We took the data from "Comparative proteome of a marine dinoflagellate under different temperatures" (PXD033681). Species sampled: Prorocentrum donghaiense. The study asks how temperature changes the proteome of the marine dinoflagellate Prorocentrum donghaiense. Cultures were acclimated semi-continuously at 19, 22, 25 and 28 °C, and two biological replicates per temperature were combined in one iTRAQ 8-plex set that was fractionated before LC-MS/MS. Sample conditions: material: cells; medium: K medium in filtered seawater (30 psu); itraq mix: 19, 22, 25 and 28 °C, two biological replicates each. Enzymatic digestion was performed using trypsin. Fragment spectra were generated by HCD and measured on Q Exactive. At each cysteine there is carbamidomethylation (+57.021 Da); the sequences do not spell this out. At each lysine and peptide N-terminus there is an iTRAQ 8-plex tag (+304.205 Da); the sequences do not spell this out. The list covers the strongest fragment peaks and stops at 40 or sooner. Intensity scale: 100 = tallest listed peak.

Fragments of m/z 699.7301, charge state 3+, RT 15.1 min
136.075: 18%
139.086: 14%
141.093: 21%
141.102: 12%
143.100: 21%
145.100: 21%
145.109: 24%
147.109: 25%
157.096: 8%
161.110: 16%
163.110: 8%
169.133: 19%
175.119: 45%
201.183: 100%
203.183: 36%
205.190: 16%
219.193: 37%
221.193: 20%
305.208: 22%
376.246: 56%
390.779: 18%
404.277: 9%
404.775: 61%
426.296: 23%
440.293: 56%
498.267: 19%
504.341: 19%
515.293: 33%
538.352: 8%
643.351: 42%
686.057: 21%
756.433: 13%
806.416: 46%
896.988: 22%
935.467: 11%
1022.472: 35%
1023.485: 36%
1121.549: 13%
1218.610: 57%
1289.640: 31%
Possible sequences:
1) AKAPVSEYGAPSGVR (confidence 0.90)
Modified residues: only the fixed ones
Calculated monoisotopic mass: 2096.1840 Da
Matched intensity: 57%
Bonds covered: 11 of 14
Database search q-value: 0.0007
Measured neutral mass: 2096.168 Da
Order taken from the database: P11-V14
Matched peaks:
136.075: 18% = immonium Y
139.086: 14% = ?
141.093: 21% = ?
141.102: 12% = ?
143.100: 21% = ?
145.100: 21% = ?
145.109: 24% = ?
147.109: 25% = ?
157.096: 8% = int. GV
161.110: 16% = ?
163.110: 8% = ?
169.133: 19% = ?
175.119: 45% = y1
201.183: 100% = ?
203.183: 36% = ?
205.190: 16% = ?
219.193: 37% = ?
221.193: 20% = ?
305.208: 22% = whole tag
376.246: 56% = b1
390.779: 18% = ?
404.277: 9% = ?
404.775: 61% = b2++
426.296: 23% = ?
440.293: 56% = b3++
498.267: 19% = y5-NH3
504.341: 19% = int. KA
515.293: 33% = y5
538.352: 8% = b5++
643.351: 42% = y7
686.057: 21% = ?
756.433: 13% = b9++
806.416: 46% = y8
896.988: 22% = ?
935.467: 11% = y9
1022.472: 35% = y10
1023.485: 36% = y10 isotope
1121.549: 13% = y11
1218.610: 57% = y12
1289.640: 31% = y13